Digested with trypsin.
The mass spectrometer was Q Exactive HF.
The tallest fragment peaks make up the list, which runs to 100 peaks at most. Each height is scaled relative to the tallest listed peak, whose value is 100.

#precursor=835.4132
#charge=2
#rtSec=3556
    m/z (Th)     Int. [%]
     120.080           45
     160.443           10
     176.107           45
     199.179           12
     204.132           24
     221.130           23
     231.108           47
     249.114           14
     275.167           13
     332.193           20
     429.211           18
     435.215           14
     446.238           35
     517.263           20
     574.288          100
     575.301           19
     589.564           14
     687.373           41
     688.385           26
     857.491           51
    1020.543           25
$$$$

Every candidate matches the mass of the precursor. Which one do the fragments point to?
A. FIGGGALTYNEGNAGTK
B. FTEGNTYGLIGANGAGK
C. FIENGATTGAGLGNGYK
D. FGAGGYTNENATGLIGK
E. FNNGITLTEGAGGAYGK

Answer: B (FTEGNTYGLIGANGAGK).

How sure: confident, 99%
Fragment assignments:
m/z 120.080: imm F
m/z 204.132: y2
m/z 221.130: a2
m/z 231.108: b2-H2O
m/z 275.167: y3
m/z 332.193: y4
m/z 429.211: y5-NH3
m/z 446.238: y5
m/z 517.263: y6
m/z 574.288: y7
m/z 687.373: y8
m/z 857.491: y10
m/z 1020.543: y11